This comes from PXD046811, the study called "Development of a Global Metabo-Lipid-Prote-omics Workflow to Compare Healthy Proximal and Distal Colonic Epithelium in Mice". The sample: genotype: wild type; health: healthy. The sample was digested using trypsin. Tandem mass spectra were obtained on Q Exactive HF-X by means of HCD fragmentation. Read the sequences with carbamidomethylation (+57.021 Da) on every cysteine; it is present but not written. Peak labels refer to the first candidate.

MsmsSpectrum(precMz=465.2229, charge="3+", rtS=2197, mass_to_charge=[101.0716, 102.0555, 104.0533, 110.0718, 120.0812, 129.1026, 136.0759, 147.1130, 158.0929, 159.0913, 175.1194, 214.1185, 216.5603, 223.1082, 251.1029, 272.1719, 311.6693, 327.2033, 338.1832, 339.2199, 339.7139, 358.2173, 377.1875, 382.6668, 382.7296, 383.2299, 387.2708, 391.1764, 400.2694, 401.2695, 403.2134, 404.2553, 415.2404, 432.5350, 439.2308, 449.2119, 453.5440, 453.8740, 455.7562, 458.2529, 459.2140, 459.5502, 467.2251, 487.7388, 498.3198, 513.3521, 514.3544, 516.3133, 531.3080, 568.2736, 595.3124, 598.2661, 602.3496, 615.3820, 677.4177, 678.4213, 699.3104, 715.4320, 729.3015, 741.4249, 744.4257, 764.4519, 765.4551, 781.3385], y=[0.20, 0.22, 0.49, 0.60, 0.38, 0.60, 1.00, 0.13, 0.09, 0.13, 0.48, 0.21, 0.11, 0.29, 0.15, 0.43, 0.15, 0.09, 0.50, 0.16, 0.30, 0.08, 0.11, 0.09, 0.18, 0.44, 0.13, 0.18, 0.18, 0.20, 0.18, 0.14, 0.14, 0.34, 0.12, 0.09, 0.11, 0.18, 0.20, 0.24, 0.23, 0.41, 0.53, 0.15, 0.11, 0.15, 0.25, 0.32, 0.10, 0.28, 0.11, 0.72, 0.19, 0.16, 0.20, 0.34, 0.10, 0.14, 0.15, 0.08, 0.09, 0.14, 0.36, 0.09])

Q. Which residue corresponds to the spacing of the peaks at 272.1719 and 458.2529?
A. The difference is 186.0810, which corresponds to tryptophan (W), residue mass 186.0793.

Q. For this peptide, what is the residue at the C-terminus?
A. Residue: arginine (R).

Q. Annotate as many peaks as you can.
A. 175.1194 -> y(1); 272.1719 -> y(2); 458.2529 -> y(3); 595.3124 -> y(4); 487.7388 -> y(7)^2; 158.0929 -> y(1)-17; 781.3385 -> b(7)-18; 391.1764 -> b(7)-18^2; 101.0716 -> a(1); 459.2140 -> precursor-18^3; 459.5502 -> precursor-17^3; 110.0718 -> imm(H); 120.0812 -> imm(F); 159.0913 -> imm(W)

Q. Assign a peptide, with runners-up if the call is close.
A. QSGFHNQHWPR
How sure: 0.99
Probable second peptide in the scan: KEHQEEVEVLR, charge 3, m/z 465.91; its peaks: 387.2708 -> y(3); 516.3133 -> y(4); 615.3820 -> y(5); 744.4257 -> y(6)